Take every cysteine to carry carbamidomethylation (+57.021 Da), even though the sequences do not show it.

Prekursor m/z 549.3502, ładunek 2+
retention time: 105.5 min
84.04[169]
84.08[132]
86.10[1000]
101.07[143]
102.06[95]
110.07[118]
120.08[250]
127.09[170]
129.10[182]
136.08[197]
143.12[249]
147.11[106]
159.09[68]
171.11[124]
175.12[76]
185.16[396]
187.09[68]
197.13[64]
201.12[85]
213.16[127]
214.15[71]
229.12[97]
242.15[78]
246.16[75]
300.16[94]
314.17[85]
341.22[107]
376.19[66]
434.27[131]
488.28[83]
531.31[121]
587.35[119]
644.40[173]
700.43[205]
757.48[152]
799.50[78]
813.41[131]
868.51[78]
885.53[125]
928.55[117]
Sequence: VIQILAELAK
Confidence: 99%
Molecular formula: C51H92N12O14 | Mass error: +0.2 ppm | Backbone bonds with an ion: 5 of 9 | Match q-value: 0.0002 | Taxon: Mytilus edulis | Observed mass: 1096.686 Da | Order not fixed by the main ion series: V1-I2, A6-A9
Peak identities: 84.04 is immonium E-H2O, 84.08 is immonium K-NH3, 86.10 is immonium L/I, 101.07 is immonium Q, 102.06 is immonium E, 129.10 is y1-H2O, 147.11 is y1, 185.16 is a2, 201.12 is y2-NH3, 213.16 is b2, 214.15 is internal-IQ-CO, 242.15 is internal-IQ, 314.17 is internal-LAE, 341.22 is b3, 434.27 is y8-H2O²⁺, 531.31 is y5, 644.40 is y6, 757.48 is y7, 868.51 is y8-NH3, 885.53 is y8
Probably mixed in: GIEVLVLEAR (2+), giving 171.11 is b2, 175.12 is y1, 246.16 is y2, 300.16 is b3, 488.28 is y4, 587.35 is y5, 700.43 is y6, 799.50 is y7, 928.55 is y8

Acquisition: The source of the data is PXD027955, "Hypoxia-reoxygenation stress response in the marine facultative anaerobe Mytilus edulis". Taxonomy: Mytilus edulis. Recorded for this sample: material: digestive gland mitochondria; extract: phosphoprotein enrichment; treatment: hypoxia-reoxygenation (10 min anoxia, 15 min reoxygenation). The digest was prepared with trypsin. MS instrument: Q Exactive.